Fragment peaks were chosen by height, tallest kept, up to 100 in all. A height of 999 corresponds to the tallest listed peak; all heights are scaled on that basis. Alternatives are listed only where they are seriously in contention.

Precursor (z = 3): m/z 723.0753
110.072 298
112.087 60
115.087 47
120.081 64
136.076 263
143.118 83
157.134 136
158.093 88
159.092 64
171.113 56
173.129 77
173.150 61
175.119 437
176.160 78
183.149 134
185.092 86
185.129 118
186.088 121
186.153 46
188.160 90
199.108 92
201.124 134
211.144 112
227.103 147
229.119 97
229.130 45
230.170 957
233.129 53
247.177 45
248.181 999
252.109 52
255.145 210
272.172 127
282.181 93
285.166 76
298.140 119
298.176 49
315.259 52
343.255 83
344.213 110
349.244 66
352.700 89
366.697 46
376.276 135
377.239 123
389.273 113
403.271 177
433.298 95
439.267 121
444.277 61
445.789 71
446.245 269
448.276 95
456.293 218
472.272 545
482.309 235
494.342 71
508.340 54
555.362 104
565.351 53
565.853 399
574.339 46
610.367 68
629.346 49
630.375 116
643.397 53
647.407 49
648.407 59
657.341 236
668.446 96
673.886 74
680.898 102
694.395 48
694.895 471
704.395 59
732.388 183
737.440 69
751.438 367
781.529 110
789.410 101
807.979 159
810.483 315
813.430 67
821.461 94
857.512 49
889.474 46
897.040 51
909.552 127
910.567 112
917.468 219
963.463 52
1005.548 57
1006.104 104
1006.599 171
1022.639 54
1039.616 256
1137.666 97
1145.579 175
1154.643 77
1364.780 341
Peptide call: [TMT6plex]-NQPYGQIDLVSIQPLPR
P(correct): 0.99
PTMs: a TMT 6/10/11-plex tag on the N-terminus
Calculated mass: 2166.2000 Da
Precursor mass error: +1.9 ppm
Matched intensity: 33%
Protein's organism: Synechococcus elongatus
Neutral mass: 2166.204 Da
Peak assignments:
112.087: immonium R-17
136.076: immonium Y
158.093: y1-17
175.119: y1
230.170: tag ion
255.145: y2-17
272.172: y2
344.213: b1
444.277: a2
472.272: b2
482.309: y4
610.367: y5
680.898: y12-18^2
704.395: a4
732.388: b4
789.410: b5
810.483: y7
889.474: a6
909.552: y8
917.468: b6
1022.639: y9
1137.666: y10
1145.579: b8
Likely also present: [TMT6plex]-FAK[TMT6plex]PLDEELIVPLAR (3+), giving b2 448.276, y4 456.293, y5 555.362, y6 668.446, y7 781.529, y8 910.567, y9 1039.616, y10 1154.643, y12 1364.780

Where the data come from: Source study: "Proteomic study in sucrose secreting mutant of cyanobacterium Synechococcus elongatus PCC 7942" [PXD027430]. The sample was taken from Synechococcus elongatus PCC 7942 = FACHB-805. Conditions of this sample: strain: PCC 7942. Protease used: trypsin. The peptides were measured on Q Exactive HF.